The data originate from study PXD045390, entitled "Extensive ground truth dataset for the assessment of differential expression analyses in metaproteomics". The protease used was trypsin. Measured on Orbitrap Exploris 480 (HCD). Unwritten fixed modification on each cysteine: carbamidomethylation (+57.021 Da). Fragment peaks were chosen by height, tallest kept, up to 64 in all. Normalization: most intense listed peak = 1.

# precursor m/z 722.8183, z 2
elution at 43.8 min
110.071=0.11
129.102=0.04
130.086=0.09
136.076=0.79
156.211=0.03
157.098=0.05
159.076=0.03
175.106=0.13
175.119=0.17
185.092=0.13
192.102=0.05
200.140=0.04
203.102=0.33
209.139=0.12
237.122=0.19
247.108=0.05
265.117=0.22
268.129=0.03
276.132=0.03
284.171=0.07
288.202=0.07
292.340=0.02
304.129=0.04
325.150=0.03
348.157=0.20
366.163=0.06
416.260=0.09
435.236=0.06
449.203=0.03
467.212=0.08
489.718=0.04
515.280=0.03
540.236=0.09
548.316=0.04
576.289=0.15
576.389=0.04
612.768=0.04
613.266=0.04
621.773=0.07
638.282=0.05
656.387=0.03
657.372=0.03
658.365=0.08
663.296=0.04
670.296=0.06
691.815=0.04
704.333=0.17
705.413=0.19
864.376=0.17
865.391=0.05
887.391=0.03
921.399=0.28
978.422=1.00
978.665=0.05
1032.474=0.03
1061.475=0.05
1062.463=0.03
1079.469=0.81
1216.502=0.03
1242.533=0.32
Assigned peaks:
ion	m/z
y1	175.12
y2	288.20
y4	416.26
y5	576.29
y7	864.38
y8	921.40
y9	978.42
y9 2+	489.72
y10	1079.47
y10 2+	540.24
y11	1242.53
y11 2+	621.77
b2	203.10
b3	366.16
b4	467.21
y11-H2O 2+	612.77
y12-H2O 2+	663.30
b2-H2O	185.09
b3-H2O	348.16
b4-H2O	449.20
a2	175.11
int. TG	159.08
int. TY-CO	237.12
int. TY-H2O	247.11
int. TY	265.12
immonium Y	136.08
y11-H2O 2+ isotope	613.27
Candidate: TTYTGGCQCGAIR
Confidence in the match: 99%
Mods: only the fixed ones
Calculated mass: 1443.6235 Da
Error: -1.0 ppm
Matched intensity: 75%